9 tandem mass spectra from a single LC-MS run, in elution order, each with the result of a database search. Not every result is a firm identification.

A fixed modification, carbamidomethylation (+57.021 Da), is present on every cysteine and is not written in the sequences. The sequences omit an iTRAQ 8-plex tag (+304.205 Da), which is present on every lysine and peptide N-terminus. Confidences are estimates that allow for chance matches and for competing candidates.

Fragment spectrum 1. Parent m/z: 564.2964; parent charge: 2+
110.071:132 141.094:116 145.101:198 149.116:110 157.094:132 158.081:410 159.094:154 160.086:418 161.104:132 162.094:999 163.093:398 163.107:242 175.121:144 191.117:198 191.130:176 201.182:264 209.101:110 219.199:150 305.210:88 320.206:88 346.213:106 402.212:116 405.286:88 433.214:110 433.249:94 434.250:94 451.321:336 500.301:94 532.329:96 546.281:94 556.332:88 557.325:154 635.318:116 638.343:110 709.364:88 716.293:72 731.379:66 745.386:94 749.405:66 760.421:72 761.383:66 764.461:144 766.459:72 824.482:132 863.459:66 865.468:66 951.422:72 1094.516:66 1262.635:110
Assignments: none
Leading candidate: unknown

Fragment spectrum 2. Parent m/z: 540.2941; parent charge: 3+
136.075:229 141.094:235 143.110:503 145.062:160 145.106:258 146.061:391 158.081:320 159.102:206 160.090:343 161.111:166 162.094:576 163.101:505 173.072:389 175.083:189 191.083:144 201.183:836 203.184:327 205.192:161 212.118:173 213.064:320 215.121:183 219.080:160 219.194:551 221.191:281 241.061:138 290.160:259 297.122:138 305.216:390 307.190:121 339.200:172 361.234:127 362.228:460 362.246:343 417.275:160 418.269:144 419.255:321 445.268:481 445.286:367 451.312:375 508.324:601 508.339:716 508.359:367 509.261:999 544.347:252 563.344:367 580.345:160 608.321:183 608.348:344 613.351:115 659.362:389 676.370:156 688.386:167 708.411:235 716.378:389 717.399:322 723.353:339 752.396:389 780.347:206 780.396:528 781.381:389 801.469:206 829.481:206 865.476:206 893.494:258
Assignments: none
Leading candidate: no reliable match

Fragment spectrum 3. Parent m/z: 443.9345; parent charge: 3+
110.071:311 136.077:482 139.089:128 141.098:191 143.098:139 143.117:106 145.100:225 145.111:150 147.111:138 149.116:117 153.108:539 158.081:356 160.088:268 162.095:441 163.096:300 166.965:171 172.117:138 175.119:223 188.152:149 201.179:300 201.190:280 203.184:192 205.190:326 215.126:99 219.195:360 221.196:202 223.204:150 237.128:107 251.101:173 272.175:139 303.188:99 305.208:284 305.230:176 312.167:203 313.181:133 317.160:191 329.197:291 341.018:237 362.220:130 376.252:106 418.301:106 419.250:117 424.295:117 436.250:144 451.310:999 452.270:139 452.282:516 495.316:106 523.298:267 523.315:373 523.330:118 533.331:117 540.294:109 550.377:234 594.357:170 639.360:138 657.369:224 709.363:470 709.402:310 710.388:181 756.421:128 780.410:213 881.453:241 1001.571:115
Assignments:
451.310	y_1 +K
550.377	y_2 +V
452.282	b_1 +F
523.315	b_2 +A
594.357	b_3 +A
709.363	b_4 +D
780.410	b_5 +A
495.316	a_2
305.208	tag ion
Leading candidate: FAADAVK
Est. probability: 0.75

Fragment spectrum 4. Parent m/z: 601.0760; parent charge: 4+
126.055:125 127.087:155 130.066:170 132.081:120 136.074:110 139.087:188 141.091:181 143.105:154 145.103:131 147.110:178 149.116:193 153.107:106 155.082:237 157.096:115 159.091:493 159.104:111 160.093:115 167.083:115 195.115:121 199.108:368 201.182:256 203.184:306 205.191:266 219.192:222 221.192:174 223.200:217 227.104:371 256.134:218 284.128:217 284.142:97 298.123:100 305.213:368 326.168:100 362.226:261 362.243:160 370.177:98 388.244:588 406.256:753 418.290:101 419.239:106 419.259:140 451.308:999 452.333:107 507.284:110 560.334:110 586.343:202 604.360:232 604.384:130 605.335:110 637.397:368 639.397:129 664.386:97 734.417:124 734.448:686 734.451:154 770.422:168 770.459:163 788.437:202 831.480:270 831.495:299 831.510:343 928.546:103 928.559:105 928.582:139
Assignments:
637.397	y_2 +WK
734.451	y_3 +P
831.510	y_4 +P
928.559	y_5 +P
406.256	b_1 +T
604.360	b_3 +PT
788.437	b_5 +PS
586.343	b_3-H2O
770.422	b_5-H2O
326.168	internal PEV
159.091	imm(W)
305.213	tag ion
160.093	imm(W) iso1
Leading candidate: TPTPSMATGPEVPPPWK
Est. probability: 0.85
Modified residues: only the fixed ones
Calculated mass: 2400.2973 Da
Precursor mass error: -9.3 ppm
Backbone bonds with an ion: 7 of 16
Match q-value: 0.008

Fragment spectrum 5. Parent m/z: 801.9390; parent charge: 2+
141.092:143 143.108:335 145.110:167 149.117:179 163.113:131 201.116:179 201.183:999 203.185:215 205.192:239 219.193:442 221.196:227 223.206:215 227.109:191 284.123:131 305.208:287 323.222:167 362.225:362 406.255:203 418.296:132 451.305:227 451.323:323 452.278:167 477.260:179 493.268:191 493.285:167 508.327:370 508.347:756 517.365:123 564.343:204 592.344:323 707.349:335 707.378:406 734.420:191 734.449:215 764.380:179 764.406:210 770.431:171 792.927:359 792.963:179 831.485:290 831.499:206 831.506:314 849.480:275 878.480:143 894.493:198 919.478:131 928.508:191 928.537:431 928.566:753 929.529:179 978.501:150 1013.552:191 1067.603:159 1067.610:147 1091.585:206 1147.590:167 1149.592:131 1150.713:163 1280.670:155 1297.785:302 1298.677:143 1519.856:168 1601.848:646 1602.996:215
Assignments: none
Leading candidate: none found

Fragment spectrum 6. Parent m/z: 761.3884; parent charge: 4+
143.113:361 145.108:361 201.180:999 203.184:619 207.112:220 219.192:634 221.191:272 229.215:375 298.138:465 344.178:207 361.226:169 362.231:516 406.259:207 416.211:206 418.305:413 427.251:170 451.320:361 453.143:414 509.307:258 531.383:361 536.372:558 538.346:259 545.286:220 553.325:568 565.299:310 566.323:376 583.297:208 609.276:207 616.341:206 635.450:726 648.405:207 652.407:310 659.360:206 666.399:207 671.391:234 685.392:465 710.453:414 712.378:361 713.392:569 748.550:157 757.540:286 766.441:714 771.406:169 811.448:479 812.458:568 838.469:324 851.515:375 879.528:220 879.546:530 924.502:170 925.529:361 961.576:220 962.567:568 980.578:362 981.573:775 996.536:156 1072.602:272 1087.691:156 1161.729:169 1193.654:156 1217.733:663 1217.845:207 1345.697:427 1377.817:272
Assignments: none
Leading candidate: none found

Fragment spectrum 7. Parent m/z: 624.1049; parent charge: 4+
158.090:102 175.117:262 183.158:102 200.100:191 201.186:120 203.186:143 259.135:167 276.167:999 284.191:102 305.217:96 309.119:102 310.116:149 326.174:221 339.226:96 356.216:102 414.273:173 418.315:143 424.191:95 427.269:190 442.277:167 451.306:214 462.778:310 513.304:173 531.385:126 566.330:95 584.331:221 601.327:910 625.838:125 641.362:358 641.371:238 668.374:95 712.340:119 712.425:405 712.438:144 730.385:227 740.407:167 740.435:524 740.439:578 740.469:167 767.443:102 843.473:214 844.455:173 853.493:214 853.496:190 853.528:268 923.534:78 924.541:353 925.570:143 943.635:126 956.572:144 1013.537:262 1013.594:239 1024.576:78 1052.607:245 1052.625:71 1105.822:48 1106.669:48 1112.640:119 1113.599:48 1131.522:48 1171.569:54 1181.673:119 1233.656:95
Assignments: none
Leading candidate: unidentified

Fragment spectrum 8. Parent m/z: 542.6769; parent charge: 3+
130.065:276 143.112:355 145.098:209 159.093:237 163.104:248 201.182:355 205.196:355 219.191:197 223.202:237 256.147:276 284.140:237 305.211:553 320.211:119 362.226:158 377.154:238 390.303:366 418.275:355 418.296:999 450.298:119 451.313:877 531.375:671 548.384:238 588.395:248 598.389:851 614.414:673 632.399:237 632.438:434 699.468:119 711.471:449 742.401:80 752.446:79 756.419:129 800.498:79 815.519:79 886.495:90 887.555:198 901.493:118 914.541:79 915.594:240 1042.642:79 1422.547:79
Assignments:
451.313	y_1 +K
598.389	y_2 +F
711.471	y_3 +L
418.296	b_1 +I
531.375	b_2 +L
632.438	b_3 +T
614.414	b_3-H2O
390.303	a_1
256.147	internal PW-CO
284.140	internal PW
159.093	imm(W)
305.211	tag ion
Leading candidate: ILTPWLFK
Est. probability: 0.85
Modified residues: only the fixed ones
Calculated mass: 1625.0166 Da
Precursor mass error: -4.8 ppm
Backbone bonds with an ion: 6 of 7
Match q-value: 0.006

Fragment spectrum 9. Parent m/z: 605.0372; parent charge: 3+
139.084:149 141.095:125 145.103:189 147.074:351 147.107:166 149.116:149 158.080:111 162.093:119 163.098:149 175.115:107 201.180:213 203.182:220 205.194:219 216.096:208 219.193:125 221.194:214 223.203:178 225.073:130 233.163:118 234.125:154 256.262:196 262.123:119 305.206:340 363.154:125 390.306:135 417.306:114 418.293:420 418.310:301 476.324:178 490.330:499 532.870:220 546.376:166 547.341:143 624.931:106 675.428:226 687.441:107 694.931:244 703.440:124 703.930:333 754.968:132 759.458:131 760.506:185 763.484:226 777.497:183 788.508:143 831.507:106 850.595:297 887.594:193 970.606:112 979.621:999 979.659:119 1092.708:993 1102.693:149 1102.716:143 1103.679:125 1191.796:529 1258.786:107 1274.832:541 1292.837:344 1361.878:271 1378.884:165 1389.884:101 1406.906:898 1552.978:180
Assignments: none
Leading candidate: no peptide assigned

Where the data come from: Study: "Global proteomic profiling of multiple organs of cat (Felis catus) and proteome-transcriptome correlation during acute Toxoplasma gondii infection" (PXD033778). Biological source: Felis catus. Digestion enzyme: trypsin. Analysis was carried out on TripleTOF 5600.